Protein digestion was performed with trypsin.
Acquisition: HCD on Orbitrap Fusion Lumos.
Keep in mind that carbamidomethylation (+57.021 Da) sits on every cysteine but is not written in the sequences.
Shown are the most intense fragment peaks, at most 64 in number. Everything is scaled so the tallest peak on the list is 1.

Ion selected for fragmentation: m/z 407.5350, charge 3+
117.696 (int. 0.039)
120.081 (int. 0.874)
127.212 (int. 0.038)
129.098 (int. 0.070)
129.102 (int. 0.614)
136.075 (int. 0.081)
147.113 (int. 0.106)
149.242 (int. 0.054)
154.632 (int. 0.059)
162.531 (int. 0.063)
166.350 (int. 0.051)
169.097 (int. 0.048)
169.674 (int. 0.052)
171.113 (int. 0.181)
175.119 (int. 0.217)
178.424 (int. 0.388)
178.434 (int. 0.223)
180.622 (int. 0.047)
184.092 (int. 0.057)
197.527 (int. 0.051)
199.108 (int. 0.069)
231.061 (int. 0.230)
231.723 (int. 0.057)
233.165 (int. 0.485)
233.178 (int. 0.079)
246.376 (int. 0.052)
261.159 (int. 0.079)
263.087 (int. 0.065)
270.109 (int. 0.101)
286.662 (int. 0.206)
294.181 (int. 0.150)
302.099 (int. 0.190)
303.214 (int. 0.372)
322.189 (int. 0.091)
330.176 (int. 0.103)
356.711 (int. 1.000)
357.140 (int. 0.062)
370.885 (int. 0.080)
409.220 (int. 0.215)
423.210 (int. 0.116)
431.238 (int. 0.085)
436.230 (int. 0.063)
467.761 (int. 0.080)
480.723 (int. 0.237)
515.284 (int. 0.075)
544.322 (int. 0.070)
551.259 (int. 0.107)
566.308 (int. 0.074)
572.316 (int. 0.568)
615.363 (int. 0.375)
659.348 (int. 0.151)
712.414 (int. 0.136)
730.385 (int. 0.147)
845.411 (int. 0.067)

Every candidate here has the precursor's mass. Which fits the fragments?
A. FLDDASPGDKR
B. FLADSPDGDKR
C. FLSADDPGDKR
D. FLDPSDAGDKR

A
Match counts for b and y ions: 11 for A, 4 for B, 6 for C and 6 for D.

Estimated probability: 99%
Assigned peaks: 120.081: imm F | 175.119: y1 | 233.165: a2 | 261.159: b2 | 270.109: internal PGD | 286.662: y5 2+ | 302.099: internal DDA | 303.214: y2 | 330.176: y6 2+ | 357.140: internal SPGD | 423.210: y8 2+ | 480.723: y9 2+ | 572.316: y5 | 659.348: y6 | 730.385: y7 | 845.411: y8